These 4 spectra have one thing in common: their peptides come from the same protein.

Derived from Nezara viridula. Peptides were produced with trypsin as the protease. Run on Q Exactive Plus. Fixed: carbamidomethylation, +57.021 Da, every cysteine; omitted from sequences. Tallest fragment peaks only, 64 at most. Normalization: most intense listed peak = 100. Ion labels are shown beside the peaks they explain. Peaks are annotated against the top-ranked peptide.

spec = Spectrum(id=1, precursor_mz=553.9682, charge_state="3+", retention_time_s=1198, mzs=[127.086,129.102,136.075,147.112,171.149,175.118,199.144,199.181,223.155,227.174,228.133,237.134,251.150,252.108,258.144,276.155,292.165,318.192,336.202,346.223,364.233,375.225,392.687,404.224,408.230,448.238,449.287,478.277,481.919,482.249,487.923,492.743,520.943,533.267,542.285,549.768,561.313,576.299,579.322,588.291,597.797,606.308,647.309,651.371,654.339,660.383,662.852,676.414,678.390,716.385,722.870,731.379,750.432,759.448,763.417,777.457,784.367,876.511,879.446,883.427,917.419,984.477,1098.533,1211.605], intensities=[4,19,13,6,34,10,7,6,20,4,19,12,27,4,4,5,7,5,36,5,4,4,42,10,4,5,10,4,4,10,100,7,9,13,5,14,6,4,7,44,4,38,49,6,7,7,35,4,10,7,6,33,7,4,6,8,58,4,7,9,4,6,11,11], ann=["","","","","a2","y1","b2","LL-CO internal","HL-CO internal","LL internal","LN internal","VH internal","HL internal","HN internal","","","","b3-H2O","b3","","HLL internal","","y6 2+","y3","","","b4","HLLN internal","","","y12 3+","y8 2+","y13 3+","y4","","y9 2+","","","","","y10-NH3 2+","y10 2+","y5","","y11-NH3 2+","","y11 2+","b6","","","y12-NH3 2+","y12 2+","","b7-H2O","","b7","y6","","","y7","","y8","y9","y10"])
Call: VVHLLNTVHNETQR 99%

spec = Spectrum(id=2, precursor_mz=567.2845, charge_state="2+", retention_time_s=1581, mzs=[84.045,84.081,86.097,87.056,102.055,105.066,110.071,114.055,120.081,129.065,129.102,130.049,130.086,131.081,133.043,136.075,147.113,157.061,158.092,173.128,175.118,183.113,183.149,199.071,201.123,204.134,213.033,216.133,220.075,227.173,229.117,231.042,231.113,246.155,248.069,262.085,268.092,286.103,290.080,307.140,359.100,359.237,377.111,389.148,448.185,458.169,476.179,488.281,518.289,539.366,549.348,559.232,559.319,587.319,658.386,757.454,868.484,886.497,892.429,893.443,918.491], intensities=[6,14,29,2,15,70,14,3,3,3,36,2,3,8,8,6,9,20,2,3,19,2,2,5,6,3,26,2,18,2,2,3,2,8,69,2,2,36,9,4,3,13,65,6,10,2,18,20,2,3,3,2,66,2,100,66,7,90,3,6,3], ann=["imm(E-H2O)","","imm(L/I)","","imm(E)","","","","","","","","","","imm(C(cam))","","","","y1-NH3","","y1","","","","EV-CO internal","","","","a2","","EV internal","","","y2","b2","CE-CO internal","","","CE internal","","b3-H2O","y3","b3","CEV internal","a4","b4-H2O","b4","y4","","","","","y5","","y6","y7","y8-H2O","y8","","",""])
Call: SCEVVAELAR 99%

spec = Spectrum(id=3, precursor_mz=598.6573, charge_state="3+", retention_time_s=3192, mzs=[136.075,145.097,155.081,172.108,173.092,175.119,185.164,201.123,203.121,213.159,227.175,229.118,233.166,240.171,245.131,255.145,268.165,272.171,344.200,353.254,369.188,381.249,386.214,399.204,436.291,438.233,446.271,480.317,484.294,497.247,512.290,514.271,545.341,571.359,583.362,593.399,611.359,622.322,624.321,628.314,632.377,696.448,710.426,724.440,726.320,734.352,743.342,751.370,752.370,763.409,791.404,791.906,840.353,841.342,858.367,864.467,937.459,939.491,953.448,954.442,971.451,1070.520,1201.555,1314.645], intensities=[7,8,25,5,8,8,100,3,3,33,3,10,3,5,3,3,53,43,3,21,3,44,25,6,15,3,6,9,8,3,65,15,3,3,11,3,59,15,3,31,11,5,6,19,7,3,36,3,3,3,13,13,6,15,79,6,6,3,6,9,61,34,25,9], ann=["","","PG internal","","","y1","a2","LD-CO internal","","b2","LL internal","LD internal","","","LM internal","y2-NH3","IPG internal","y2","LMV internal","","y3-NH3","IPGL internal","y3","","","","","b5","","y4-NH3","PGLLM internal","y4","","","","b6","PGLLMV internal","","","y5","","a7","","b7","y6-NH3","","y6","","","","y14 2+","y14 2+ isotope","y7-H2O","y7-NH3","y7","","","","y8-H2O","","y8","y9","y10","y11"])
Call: VIPGLLMVLDDNQNPR 99%

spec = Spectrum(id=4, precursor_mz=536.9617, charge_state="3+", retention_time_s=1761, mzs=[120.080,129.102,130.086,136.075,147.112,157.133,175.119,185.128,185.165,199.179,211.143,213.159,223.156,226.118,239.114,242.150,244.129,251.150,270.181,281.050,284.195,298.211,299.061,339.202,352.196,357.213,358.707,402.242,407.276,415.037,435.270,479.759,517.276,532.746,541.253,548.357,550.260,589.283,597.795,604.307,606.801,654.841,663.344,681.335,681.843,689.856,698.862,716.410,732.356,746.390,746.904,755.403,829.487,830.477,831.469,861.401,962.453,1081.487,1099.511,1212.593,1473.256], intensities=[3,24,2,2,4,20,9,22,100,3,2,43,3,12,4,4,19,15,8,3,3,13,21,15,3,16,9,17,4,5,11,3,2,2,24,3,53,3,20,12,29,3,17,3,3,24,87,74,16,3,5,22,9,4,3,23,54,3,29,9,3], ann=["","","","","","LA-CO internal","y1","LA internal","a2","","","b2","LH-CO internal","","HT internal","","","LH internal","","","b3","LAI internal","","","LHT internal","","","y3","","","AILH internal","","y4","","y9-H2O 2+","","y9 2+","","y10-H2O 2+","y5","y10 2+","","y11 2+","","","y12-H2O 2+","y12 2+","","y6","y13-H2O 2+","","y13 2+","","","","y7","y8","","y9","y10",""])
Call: VLAILHTEQSDNLR 99%

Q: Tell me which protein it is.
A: TOG domain-containing protein (NEZAVI_LOCUS12259, A0A9P0HL07).

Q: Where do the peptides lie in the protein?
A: VVHLLNTVHNETQR (39-52), VLAILHTEQSDNLR (90-103), SCEVVAELAR (106-115), VIPGLLMVLDDNQNPR (442-457).

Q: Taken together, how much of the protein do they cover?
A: The coverage comes to 54 of 1097 residues, or 5%.